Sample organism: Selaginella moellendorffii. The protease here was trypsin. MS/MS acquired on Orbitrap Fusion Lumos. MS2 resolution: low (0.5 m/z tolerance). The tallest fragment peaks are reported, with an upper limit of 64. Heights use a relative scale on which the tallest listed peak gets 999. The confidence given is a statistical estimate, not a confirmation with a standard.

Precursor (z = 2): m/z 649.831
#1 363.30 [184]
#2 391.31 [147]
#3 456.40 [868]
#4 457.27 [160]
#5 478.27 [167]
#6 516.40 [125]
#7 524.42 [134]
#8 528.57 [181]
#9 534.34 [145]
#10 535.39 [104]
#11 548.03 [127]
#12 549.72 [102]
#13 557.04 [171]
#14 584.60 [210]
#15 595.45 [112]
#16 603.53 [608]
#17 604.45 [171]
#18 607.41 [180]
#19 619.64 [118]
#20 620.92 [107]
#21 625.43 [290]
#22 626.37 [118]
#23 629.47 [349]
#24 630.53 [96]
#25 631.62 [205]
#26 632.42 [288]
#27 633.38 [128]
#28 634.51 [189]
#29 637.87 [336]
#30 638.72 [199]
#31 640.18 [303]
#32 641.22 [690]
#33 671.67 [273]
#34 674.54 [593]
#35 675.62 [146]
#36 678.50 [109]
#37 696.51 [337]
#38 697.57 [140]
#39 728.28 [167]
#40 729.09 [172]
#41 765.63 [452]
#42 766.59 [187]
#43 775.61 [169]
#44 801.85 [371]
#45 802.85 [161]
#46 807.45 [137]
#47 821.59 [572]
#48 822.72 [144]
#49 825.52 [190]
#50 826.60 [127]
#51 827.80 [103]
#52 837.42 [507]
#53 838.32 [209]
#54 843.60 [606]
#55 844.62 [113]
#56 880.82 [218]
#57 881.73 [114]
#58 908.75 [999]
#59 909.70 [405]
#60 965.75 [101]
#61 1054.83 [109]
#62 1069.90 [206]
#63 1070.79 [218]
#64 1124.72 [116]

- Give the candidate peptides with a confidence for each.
  DAGFSFAFPAIR, probability 99%

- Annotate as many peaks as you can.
  y4 (456.40), y5 (603.53), y6 (674.54), y7 (821.59), y8 (908.75), y9(2+) (528.57), y10(2+) (557.04), b4 (391.31), b5 (478.27), b6 (625.43), b7 (696.51), b8 (843.60), b11 (1124.72), b6-18 (607.41), b7-18 (678.50), b8-18 (825.52), a4 (363.30), parent-18(2+) (641.22), y4 M+1 (457.27), y5 M+1 (604.45), b6 M+1 (626.37), y6 M+1 (675.62), b7 M+1 (697.57), y7 M+1 (822.72), b8-18 M+1 (826.60), b8 M+1 (844.62), y8 M+1 (909.70)